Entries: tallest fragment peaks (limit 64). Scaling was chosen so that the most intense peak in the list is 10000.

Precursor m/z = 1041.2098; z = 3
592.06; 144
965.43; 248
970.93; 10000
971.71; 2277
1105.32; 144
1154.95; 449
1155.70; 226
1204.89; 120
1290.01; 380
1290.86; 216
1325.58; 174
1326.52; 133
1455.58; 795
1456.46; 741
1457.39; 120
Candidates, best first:
1) VIPYAGNVVTSDIAYAFGTPPSDAEAIKVR (confidence 0.60)
Matched peaks:
y22++	1154.95
y25++	1290.01
y28++	1455.58
b19++ or y28+++	970.93

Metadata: The protein sample was treated with trypsin for digestion. Precursors were fragmented using CID; instrument: LTQ Orbitrap Elite. MS2 resolution: low (0.5 m/z tolerance).